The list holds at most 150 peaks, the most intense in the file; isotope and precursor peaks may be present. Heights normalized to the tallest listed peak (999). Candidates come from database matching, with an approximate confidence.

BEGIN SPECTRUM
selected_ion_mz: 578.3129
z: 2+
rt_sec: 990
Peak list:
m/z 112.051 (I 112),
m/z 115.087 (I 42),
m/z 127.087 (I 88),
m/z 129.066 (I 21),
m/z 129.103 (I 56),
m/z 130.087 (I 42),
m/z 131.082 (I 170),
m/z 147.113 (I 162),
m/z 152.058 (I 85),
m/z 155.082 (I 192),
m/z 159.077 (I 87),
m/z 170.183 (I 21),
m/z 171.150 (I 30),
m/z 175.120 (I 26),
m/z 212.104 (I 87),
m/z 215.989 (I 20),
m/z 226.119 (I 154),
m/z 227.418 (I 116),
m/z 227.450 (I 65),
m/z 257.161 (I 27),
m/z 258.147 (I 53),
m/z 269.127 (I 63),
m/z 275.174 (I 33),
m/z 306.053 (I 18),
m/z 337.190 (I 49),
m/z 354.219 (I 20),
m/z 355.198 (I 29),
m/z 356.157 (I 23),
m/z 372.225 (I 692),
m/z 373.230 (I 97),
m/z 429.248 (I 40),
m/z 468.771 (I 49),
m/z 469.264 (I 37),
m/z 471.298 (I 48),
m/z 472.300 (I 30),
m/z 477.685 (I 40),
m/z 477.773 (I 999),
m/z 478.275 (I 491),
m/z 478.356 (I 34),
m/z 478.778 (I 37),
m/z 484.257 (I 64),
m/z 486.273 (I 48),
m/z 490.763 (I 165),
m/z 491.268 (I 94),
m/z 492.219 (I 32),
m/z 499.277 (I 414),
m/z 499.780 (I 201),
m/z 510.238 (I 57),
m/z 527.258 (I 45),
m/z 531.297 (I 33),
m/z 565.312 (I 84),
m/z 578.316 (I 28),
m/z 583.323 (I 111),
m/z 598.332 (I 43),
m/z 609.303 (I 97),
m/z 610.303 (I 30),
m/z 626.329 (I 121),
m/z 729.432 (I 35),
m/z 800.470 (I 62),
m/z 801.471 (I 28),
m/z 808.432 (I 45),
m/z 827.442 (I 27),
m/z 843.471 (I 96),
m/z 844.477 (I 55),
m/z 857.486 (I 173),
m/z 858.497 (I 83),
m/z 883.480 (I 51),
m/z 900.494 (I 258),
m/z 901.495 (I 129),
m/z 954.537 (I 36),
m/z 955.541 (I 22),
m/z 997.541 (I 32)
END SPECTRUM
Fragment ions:
* 147.113 = y1 +K
* 275.174 = y2 +Q
* 372.225 = y3 +P
* 471.298 = y4 +V
* 729.432 = y6 +SK[+43.0058]
* 843.471 = y8 +GG
* 900.494 = y9 +G
* 997.541 = y10 +P
* 499.277 = y10²⁺
* 159.077 = b2 +SA
* 129.103 = y1-H2O
* 130.087 = y1-NH3
* 257.161 = y2-H2O
* 258.147 = y2-NH3
* 355.198 = y3-NH3
* 490.763 = y10-NH3²⁺
* 131.082 = a2
* 578.316 = precursor²⁺
* 212.104 = internal PGG
* 226.119 = internal APG
* 269.127 = internal PGGG
* 356.157 = internal PGGGS
* 527.258 = internal PGGGSK[+43.0058]
* 373.230 = y3 iso1
* 472.300 = y4 iso1
* 491.268 = y10-NH3²⁺ iso1
* 499.780 = y10²⁺ iso1
* 844.477 = y8 iso1
* 901.495 = y9 iso1
Peptide call: SAPGGGSK[+43.0058]VPQK, 0.80 / [+43.0058]-SAPGGGSKVPQK, 0.05
Protein match: Nucleophosmin (NPM1, P06748); Taxon: Homo sapiens; Measured neutral mass: 1154.611 Da

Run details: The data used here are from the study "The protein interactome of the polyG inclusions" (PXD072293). Organism: Homo sapiens. Experimental condition: strain: HEK293T; material: cells; genotype: nuclear polyG-EGFP overexpression; treatment: transfection with polyG-EGFP plasmid; time: 48 hours post transfection; extract: purified sarcosyl-insoluble inclusion fraction. Enzymatic digestion was performed using trypsin. Mass spectrometer: timsTOF Pro. Fragmentation method: HCD.